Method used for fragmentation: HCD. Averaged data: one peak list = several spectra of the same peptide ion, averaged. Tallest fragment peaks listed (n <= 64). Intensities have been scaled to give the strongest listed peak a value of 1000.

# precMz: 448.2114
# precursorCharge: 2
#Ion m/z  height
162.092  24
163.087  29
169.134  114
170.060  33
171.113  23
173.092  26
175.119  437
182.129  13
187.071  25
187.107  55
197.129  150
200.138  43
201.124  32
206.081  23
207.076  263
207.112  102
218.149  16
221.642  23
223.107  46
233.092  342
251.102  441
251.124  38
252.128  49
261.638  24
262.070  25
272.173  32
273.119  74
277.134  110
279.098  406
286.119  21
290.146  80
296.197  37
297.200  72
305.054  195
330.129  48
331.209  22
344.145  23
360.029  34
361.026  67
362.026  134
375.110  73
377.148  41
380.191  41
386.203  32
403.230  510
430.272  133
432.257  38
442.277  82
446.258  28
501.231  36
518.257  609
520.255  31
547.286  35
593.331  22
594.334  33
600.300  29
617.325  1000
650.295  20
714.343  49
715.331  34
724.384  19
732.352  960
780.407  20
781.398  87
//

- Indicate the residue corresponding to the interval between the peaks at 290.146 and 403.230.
  Observed difference: 113.084. Matching residue: leucine or isoleucine (L/I). Residue mass: 113.084.

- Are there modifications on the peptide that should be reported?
  No modification to report.

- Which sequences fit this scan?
  YDVDLDR (0.99)

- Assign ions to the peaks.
  617.325 y5, 732.352 y6, 518.257 y4, 403.230 y3, 251.102 a2, 175.119 y1, 279.098 b2, 290.146 y2, 273.119 y2-NH3, 714.343 y6-H2O, 330.129 internal-DVD, 501.231 y4-NH3, 715.331 y6-NH3, 386.203 y3-NH3, 600.300 y5-NH3, 344.145 internal-DLD

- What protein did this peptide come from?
  Threonine--tRNA ligase (thrS, P0A8M3), residues 104 to 110.

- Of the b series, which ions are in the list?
  b2.

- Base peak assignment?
  What appears at m/z 617.325 is y5, namely the last 5 residues (VDLDR), charge 1+.

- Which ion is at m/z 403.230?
  mz=403.230; ion=y3; description=the last 3 residues (LDR), charge 1+